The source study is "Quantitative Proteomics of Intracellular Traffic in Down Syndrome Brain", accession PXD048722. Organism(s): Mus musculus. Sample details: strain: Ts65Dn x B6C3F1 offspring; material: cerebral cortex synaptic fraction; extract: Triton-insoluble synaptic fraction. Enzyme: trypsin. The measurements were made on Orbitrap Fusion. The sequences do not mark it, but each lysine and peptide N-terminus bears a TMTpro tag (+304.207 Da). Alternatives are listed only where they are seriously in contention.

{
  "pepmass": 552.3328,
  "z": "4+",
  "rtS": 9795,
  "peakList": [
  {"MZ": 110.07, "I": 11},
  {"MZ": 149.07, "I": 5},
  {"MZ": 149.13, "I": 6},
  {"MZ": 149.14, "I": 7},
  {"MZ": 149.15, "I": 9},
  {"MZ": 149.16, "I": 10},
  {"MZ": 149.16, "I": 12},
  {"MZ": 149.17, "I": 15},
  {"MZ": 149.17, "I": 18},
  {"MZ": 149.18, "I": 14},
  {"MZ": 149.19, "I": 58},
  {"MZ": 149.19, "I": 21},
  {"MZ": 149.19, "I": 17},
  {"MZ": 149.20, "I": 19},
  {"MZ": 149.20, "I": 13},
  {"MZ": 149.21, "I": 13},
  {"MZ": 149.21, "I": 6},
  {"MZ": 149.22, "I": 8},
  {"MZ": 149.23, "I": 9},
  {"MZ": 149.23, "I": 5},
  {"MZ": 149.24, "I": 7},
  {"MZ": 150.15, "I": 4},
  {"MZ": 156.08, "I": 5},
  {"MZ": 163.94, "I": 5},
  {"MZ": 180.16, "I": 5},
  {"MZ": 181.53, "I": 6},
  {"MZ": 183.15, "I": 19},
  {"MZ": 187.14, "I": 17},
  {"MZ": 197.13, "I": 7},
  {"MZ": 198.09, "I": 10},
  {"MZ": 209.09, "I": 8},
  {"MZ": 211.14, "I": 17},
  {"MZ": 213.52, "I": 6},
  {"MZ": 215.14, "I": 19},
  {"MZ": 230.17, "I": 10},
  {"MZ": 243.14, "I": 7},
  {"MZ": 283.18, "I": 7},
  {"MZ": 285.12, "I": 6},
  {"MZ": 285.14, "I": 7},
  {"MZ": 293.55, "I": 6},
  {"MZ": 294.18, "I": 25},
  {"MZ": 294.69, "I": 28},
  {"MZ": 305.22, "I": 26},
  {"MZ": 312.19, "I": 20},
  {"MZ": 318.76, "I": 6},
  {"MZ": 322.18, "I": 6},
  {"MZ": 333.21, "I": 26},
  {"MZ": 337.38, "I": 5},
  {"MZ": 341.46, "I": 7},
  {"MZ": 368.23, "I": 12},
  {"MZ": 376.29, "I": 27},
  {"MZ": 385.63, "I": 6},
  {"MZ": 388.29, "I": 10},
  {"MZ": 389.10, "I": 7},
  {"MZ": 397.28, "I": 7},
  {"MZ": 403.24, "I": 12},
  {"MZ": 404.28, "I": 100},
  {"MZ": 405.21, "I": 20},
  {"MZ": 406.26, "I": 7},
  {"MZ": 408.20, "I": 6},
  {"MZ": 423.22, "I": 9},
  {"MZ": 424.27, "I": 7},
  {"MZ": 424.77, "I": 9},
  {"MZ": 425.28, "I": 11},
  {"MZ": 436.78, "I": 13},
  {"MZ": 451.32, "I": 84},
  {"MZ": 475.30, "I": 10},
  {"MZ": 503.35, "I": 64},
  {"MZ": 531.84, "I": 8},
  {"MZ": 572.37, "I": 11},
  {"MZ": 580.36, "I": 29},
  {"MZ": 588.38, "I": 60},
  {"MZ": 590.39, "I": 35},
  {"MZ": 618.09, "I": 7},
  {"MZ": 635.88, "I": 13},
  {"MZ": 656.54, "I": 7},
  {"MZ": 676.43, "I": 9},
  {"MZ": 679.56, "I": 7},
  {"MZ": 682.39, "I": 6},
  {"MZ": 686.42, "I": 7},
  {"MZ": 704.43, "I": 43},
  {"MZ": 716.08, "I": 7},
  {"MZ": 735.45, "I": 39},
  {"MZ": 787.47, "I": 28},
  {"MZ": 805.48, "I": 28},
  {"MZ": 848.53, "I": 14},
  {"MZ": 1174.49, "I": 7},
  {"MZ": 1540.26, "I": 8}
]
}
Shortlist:
1) VVSNTIEPLTLFHK, probability 0.99
Monoisotopic mass: 2205.3018 Da; Precursor error: +0.1 ppm; Intensity explained: 60%; Bonds covered: 12 of 13; Source protein: Microtubule-associated protein 1A (Map1a, Q9QYR6); Measured neutral mass: 2205.302 Da
Ions assigned: [(110.07, "Imm-H"), (183.15, "int PL-CO"), (187.14, "int TI-CO"), (197.13, "int TI-H2O"), (211.14, "int PL"), (215.14, "int TI"), (243.14, "int IE"), (285.14, "int FH"), (294.18, "int PLT-H2O"), (294.69, "y2++"), (305.22, "intact tag"), (312.19, "int PLT"), (368.23, "y3++"), (376.29, "a1"), (404.28, "b1"), (424.77, "y4++"), (425.28, "int PLTL"), (451.32, "y1"), (475.30, "y5++"), (503.35, "b2"), (531.84, "y6++"), (572.37, "b3-H2O"), (580.36, "y7++"), (588.38, "y2"), (590.39, "b3"), (635.88, "y8-H2O++"), (676.43, "a4"), (686.42, "b4-H2O"), (704.43, "b4"), (735.45, "y3"), (787.47, "b5-H2O"), (805.48, "b5"), (848.53, "y4")]